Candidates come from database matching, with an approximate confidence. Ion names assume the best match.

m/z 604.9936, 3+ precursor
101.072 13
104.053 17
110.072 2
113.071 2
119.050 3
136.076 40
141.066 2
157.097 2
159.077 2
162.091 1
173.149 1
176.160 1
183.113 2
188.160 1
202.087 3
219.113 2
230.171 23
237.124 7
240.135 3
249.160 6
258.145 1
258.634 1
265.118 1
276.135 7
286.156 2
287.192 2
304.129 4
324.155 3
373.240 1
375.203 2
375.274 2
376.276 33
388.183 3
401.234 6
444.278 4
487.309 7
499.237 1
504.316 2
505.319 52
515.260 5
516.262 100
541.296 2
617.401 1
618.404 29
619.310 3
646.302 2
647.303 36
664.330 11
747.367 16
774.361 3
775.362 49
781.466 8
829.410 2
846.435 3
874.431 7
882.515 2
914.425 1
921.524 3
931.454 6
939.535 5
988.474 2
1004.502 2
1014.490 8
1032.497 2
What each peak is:
b3 516.262
y2 505.319
b5 775.362
imm. Y 136.076
b4 647.303
y1 376.276
y3 618.404
whole tag 230.171
imm. M 104.053
a5 747.367
imm. Q 101.072
y4 781.466
b8-18 1014.490
y2-18 487.309
b6 874.431
internal TY-28 237.124
b7 931.454
b2 401.234
y6 939.535
y6-18 921.524
a6 846.435
internal VGT-18 240.135
a4 619.310
b8 1032.497
internal GT 159.077
y5 882.515
a8 1004.502
internal GT-18 141.066
b1 287.192
internal VG 157.097
internal TY 265.118
a2 373.240
internal VGT 258.145
b7-17 914.425
b3-17 499.237
Putative IDs:
1. (+229.16)-GNDMQVGTYIEK(+229.16) (secure)
Mods: a TMT 6/10/11-plex tag on the N-terminus and a TMT 6/10/11-plex tag on K12
Theoretical neutral mass: 1811.9493 Da
Backbone bonds with an ion: 11 of 11
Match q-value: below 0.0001
Measured neutral mass: 1811.959 Da
Residues whose order the peaks leave open: none

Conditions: The sample originates from Mus musculus. Experimental condition: material: skeletal muscle. Proteolysis was carried out with trypsin. Instrument: Q Exactive HF.